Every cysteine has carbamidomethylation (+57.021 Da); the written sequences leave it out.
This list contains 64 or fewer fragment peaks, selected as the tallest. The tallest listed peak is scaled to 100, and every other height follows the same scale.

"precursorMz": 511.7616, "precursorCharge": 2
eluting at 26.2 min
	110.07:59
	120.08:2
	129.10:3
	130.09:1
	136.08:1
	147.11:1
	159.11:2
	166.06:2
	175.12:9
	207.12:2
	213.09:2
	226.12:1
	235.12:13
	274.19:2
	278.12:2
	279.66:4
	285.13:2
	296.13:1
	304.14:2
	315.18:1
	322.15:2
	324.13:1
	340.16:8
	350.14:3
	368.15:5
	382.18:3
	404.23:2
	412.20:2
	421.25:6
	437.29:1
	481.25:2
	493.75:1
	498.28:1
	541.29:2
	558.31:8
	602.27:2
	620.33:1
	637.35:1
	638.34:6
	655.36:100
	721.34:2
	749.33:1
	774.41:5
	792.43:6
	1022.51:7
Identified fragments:
  175.12 y1 +R
  274.19 y2 +V
  421.25 y3 +F
  558.31 y4 +H
  279.66 y4²⁺
  655.36 y5 +P
  792.43 y6 +H
  368.15 b3 +(fo)-TTH
  602.27 b5 +PH
  749.33 b6 +F
  404.23 y3-NH3
  541.29 y4-NH3
  638.34 y5-NH3
  213.09 b2-H2O
  350.14 b3-H2O
  340.16 a3
  721.34 a6
  1022.51 prec
  207.12 internal-HP-CO
  235.12 internal-HP
  285.13 internal-HF
  382.18 internal-PHF
  481.25 internal-PHFV
  110.07 imm. H
  120.08 imm. F
Putative peptide: (fo)-TTHPHFVR [very likely, 90%]
Error: -0.7 ppm | Measured neutral mass: 1021.509 Da | Stretches of unproven order: T1-T2

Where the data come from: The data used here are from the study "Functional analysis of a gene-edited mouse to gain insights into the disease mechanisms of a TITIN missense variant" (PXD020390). The biological material was derived from Mus musculus. Experimental condition: material: heart. The protein sample was treated with trypsin for digestion. MS instrument: Q Exactive.